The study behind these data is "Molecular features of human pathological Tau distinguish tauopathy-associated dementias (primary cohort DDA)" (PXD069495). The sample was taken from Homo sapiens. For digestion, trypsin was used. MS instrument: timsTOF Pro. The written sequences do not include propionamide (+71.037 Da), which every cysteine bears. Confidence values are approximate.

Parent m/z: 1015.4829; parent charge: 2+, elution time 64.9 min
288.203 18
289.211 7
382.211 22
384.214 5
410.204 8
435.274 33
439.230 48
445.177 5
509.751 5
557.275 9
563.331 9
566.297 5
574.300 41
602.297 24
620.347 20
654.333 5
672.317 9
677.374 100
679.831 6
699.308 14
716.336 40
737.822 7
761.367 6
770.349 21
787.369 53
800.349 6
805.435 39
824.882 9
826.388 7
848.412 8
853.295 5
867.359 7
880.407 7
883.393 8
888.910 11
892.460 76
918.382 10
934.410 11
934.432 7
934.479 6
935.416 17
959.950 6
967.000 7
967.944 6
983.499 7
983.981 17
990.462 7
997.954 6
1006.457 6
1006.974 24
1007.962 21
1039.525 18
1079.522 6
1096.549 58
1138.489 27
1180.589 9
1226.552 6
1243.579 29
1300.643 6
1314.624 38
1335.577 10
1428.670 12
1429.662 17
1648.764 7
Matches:
1. [+27.9949]-LQQGYNAMGFSQGGQFLR (55%)
Fragment assignments:
288.203 18 y2
289.211 7 unassigned
382.211 22 unassigned
384.214 5 unassigned
410.204 8 unassigned
435.274 33 y3
439.230 48 unassigned
445.177 5 unassigned
509.751 5 unassigned
557.275 9 unassigned
563.331 9 y4
566.297 5 unassigned
574.300 41 unassigned
602.297 24 unassigned
620.347 20 y5
654.333 5 unassigned
672.317 9 unassigned
677.374 100 y6
679.831 6 unassigned
699.308 14 unassigned
716.336 40 unassigned
737.822 7 unassigned
761.367 6 unassigned
770.349 21 unassigned
787.369 53 unassigned
800.349 6 unassigned
805.435 39 y7
824.882 9 unassigned
826.388 7 unassigned
848.412 8 unassigned
853.295 5 unassigned
867.359 7 unassigned
880.407 7 unassigned
883.393 8 unassigned
888.910 11 unassigned
892.460 76 y8
918.382 10 unassigned
934.410 11 b8
934.432 7 unassigned
934.479 6 unassigned
935.416 17 unassigned
959.950 6 unassigned
967.000 7 unassigned
967.944 6 unassigned
983.499 7 unassigned
983.981 17 unassigned
990.462 7 unassigned
997.954 6 unassigned
1006.457 6 precursor-H2O²⁺
1006.974 24 precursor-NH3²⁺
1007.962 21 unassigned
1039.525 18 y9
1079.522 6 y10-NH3
1096.549 58 y10
1138.489 27 b10
1180.589 9 unassigned
1226.552 6 unassigned
1243.579 29 unassigned
1300.643 6 unassigned
1314.624 38 unassigned
1335.577 10 b12-H2O
1428.670 12 unassigned
1429.662 17 unassigned
1648.764 7 unassigned